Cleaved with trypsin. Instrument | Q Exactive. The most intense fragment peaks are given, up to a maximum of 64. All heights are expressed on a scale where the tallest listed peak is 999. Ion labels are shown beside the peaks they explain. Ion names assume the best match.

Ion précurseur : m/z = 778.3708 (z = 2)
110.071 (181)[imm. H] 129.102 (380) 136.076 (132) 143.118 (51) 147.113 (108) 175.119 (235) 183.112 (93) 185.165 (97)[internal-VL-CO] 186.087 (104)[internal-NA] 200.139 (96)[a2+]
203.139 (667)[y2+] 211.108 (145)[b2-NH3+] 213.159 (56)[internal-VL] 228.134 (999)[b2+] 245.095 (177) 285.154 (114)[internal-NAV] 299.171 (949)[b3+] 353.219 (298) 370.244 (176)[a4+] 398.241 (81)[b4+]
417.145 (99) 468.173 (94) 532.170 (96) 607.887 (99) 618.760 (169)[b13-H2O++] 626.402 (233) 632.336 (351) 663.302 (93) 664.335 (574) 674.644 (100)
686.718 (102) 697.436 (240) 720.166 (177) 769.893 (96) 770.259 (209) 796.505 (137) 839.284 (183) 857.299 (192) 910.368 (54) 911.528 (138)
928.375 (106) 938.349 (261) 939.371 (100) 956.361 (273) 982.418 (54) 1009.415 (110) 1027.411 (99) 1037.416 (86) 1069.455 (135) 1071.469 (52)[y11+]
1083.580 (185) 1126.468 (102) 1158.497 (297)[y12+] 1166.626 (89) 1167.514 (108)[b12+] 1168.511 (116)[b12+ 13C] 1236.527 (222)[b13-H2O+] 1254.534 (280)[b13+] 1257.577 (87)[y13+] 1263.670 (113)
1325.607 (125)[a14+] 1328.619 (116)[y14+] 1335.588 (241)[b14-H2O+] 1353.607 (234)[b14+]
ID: LNAVSSGNHGDDSVLA (0.90)
Modifications: none
Formula: C63H102N20O26
Explained intensity: 47%
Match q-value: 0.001
Cleavage: one end was not made by the enzyme